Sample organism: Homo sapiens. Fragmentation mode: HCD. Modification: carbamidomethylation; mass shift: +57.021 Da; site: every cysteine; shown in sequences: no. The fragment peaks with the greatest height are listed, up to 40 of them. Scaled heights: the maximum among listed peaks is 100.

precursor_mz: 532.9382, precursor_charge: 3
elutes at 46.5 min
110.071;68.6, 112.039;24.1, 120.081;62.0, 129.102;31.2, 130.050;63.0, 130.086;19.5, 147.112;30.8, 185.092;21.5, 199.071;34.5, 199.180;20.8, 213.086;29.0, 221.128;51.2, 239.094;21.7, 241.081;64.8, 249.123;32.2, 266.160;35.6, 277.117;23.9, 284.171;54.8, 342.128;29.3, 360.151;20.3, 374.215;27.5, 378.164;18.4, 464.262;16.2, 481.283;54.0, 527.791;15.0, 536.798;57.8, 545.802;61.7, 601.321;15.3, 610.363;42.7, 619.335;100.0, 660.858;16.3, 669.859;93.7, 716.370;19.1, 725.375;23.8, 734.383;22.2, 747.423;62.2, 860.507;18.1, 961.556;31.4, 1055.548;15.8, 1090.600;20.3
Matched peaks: y1 = 147.11, y2 = 284.17, y5 = 610.36, y6 = 747.42, y6++ = 374.22, y7 = 860.51, y8 = 961.56, y8++ = 481.28, y9 = 1090.60, y9++ = 545.80, y10++ = 619.34, y11++ = 669.86, y12++ = 734.38, b1 = 130.05, y1-H2O = 129.10, y1-NH3 = 130.09, y2-H2O = 266.16, y9-H2O++ = 536.80, y11-H2O++ = 660.86, y12-H2O++ = 725.38, b2-H2O = 241.08, b3-H2O = 342.13, internal-TF-CO = 221.13, internal-TF = 249.12, internal-FE = 277.12, internal-ETF = 378.16, internal-HNLV = 464.26, immonium H = 110.07, immonium F = 120.08
Ranked matches: {"(ac)-SETFETLHNLVHK": "99%"}
Mods: acetylation on the N-terminus
Formula: C71H109N19O23
Theoretical neutral mass: 1595.7944 Da
Precursor mass error: -1.0 ppm
Protein: Protein canopy homolog 3 (CNPY3, Q9BT09)
Species: Homo sapiens
Observed mass: 1595.793 Da